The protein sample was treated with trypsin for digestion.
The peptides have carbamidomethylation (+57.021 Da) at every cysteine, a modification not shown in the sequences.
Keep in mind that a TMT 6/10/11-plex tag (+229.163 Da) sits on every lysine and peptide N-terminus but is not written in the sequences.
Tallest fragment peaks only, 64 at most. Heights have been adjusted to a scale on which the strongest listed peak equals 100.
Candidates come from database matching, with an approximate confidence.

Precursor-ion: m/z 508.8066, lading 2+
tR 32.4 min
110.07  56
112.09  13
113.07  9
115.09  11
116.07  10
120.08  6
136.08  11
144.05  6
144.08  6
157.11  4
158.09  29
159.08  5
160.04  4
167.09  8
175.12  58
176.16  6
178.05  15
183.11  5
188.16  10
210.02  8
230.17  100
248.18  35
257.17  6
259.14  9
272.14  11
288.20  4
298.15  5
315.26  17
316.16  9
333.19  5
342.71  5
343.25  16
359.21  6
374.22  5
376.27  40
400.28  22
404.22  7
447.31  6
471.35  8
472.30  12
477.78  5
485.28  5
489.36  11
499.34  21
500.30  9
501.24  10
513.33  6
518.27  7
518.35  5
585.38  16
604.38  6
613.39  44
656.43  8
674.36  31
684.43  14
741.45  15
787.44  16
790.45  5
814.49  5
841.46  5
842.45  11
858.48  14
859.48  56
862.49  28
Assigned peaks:
112.09 → R-NH3 immonium
157.11 → y1-H2O
158.09 → y1-NH3
175.12 → y1
230.17 → intact tag
259.14 → y2-NH3
315.26 → a1
316.16 → y3-NH3
333.19 → y3
343.25 → b1
400.28 → b2
404.22 → y4
471.35 → a3
499.34 → b3
501.24 → y5-NH3
518.27 → y5
613.39 → b4
656.43 → a5
674.36 → y7
684.43 → b5
741.45 → b6
Candidates, best first: {"LGVNAGTR": "high"}
PTMs: only the fixed ones
Calculated monoisotopic mass: 1015.5977 Da
Precursor mass error: +0.9 ppm
Intensity explained: 46%
Bonds covered: 7 of 7